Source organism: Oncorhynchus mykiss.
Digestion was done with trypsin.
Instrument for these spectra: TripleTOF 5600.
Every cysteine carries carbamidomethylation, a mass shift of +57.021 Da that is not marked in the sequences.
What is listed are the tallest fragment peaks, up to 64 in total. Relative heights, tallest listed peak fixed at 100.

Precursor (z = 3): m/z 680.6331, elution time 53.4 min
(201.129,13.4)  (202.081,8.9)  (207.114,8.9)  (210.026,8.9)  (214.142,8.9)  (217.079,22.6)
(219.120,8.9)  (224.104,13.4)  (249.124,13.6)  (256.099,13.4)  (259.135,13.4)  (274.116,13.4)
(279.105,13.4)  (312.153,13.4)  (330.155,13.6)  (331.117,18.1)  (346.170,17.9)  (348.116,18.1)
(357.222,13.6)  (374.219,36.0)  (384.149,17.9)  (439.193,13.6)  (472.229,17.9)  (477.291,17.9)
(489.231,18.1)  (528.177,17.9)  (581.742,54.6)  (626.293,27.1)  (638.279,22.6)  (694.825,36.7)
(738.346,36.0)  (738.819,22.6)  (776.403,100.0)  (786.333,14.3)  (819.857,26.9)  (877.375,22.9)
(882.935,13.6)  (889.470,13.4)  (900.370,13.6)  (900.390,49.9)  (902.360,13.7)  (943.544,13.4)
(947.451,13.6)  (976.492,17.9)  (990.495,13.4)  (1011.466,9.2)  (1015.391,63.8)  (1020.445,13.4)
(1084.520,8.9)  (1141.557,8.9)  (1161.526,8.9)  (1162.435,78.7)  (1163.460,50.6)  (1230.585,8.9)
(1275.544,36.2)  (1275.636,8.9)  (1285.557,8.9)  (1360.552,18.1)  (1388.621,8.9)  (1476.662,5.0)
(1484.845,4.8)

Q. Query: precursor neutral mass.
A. The m/z less the proton mass (1.00728), all multiplied by 3, is 2038.877 Da.

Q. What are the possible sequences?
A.
1) AGGTDYSLIFDNCHDAAGR [99%]

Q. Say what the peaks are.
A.
| m/z | ion |
|---|---|
| 374.219 | y4+ |
| 626.293 | y6+ |
| 786.333 | y7+ |
| 900.370 | y8+ |
| 1015.391 | y9+ |
| 581.742 | y10++ |
| 1275.544 | y11+ |
| 638.279 | y11++ |
| 1388.621 | y12+ |
| 694.825 | y12++ |
| 738.346 | y13++ |
| 819.857 | y14++ |
| 877.375 | y15++ |
| 384.149 | b5-H2O+ |
| 1020.445 | precursor++ |

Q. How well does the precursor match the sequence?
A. The mass error is -1.4 ppm, as the calculated m/z is 680.6340.

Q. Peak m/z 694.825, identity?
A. m/z 694.825 = y12++; the last 12 residues (LIFDNCHDAAGR), charge 2+.

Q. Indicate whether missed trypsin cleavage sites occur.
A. None.